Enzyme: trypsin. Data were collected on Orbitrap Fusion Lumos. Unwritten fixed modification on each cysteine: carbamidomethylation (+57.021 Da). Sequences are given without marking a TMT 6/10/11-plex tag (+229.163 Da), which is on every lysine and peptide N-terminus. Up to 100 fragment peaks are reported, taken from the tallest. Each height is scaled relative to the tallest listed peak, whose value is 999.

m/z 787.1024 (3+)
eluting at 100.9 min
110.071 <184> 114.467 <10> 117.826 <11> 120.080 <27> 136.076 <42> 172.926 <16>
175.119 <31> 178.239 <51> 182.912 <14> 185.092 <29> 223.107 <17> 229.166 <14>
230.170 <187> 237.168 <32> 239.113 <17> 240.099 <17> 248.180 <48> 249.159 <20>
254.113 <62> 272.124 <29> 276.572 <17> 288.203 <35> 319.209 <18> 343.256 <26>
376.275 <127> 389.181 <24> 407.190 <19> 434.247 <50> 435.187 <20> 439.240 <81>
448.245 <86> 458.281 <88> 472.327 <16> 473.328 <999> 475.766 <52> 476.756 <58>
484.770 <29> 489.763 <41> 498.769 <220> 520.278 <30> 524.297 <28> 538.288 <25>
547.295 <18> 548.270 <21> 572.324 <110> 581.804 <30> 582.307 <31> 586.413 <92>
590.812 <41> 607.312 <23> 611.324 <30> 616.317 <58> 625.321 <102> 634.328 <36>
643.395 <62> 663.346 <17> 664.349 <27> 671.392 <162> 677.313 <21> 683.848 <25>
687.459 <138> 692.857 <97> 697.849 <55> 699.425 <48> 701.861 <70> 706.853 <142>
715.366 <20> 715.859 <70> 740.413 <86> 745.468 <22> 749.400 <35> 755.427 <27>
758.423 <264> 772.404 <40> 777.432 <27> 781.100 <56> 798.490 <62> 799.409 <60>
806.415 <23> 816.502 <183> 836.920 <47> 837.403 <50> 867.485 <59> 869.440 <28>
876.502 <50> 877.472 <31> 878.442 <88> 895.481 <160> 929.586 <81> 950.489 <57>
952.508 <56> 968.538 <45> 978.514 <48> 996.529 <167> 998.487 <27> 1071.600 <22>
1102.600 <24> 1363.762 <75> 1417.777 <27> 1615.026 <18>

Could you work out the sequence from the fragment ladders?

The precursor sits at m/z 787.1024 with charge 3+, so the neutral mass is 2358.285 Da.

The y-ion series, read from the C-terminus, with a start of 19.018 (water plus a proton):
y1 376.275: +357.257 = K(+229.16)
y2 473.328: +97.053 = P
y3 586.413: +113.085 = L/I
y4 687.459: +101.046 = T
y5 816.502: +129.043 = E
y6 929.586: +113.084 = L/I
y(n) 1363.762: +434.176 = a gap (residues unknown)
Gap from the last y ion to MH+: 995.53 = a gap (residues unknown)

b fragments, read from the N-terminus, starting with one proton (1.007):
b1 343.256: +342.249 = L/I with the terminal +229.16
b2 458.281: +115.025 = D
b3 572.324: +114.043 = N
b4 671.392: +99.068 = V
b5 758.423: +87.031 = S
b6 895.481: +137.058 = H
b7 996.529: +101.048 = T

These singly charged ions give only part of the sequence: LDNVSHT(434.176 Da)LETLPK. Mass does not tell L from I, so L stands for either.

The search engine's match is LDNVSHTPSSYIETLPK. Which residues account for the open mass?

The gap of 434.176 is PSSY, calculated 434.180.
Calculated mass 2358.284 Da; observed 2358.285 Da.

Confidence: firm
Ion assignments:
* 376.275 = y(1) +K
* 473.328 = y(2) +P
* 237.168 = y(2)++
* 586.413 = y(3) +L
* 687.459 = y(4) +T
* 816.502 = y(5) +E
* 929.586 = y(6) +I
* 1363.762 = y(10)
* 343.256 = b(1) +L
* 458.281 = b(2) +D
* 572.324 = b(3) +N
* 671.392 = b(4) +V
* 758.423 = b(5) +S
* 895.481 = b(6) +H
* 448.245 = b(6)++
* 996.529 = b(7) +T
* 498.769 = b(7)++
* 547.295 = b(8)++ +P
* 590.812 = b(9)++ +S
* 634.328 = b(10)++ +S
* 715.859 = b(11)++ +Y
* 772.404 = b(12)++ +I
* 836.920 = b(13)++ +E
* 798.490 = y(5)-H2O
* 740.413 = b(5)-H2O
* 877.472 = b(6)-H2O
* 439.240 = b(6)-H2O++
* 978.514 = b(7)-H2O
* 489.763 = b(7)-H2O++
* 538.288 = b(8)-H2O++
* 581.804 = b(9)-H2O++
* 625.321 = b(10)-H2O++
* 706.853 = b(11)-H2O++
* 643.395 = a(4)
* 867.485 = a(6)
* 968.538 = a(7)
* 781.100 = precursor-H2O+++
* 185.092 = internal PS
* 239.113 = internal HT
* 254.113 = internal PSS-H2O
* 272.124 = internal PSS
* 435.187 = internal PSSY
* 548.270 = internal PSSYI
* 677.313 = internal PSSYIE
* 110.071 = immonium H
* 136.076 = immonium Y
* 230.170 = intact tag
* 582.307 = b(9)-H2O++ iso1